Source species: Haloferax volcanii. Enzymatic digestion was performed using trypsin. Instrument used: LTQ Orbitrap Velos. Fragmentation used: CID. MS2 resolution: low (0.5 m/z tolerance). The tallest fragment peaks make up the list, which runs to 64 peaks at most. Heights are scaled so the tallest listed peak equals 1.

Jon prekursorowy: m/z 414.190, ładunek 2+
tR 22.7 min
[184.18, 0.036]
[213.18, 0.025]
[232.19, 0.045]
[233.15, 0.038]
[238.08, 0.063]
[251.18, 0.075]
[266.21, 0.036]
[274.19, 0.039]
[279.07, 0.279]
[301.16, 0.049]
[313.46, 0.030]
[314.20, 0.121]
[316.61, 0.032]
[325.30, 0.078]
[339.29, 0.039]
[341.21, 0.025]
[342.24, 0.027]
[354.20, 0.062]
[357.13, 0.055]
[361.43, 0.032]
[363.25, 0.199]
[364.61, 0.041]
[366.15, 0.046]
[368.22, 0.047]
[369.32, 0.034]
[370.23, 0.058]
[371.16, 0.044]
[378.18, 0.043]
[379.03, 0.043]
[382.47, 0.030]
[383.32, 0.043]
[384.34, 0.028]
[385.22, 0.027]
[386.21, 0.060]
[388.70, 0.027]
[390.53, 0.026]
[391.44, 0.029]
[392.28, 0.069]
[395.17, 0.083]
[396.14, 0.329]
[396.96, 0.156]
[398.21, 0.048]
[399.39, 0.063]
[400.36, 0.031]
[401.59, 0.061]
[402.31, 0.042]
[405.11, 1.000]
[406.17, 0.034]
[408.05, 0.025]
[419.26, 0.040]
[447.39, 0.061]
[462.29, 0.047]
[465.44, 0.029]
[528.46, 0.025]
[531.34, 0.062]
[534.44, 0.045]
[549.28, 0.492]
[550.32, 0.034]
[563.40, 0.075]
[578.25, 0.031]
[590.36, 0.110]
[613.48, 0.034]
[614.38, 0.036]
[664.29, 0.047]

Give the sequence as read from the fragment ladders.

A precursor at m/z 414.190 with charge 2+ means a neutral mass of 826.365 Da.

y series, C-terminal end first, starting from the mass of water plus a proton (19.018):
y2 232.19: +213.17 = possibly G + R, or N + V (order not shown)
y3 363.25: +131.06 = M
y4 462.29: +99.04 = V
y5 549.28: +86.99 = S
y6 664.29: +115.01 = D
Gap from the last y ion to MH+: 163.08 = Y

Here is the b series, read from the N-terminus and starting from a proton (1.007):
b2 279.07: +278.06 = possibly D + Y, or F + M, or M + M(+15.99) (order not shown)
b3 366.15: +87.08 = S

Partial sequence: YDSVM[213.17 Da].

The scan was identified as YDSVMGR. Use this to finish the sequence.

GR weighs 213.123, for the gap of 213.17.
Its calculated mass is 826.364 Da, and the precursor gives 826.365.

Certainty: 99%
What each peak is: 232.19 = y2 | 251.18 = a2 | 279.07 = b2 | 363.25 = y3 | 366.15 = b3 | 405.11 = precursor-18^2 | 462.29 = y4 | 549.28 = y5 | 550.32 = y5+i | 578.25 = b5-18 | 664.29 = y6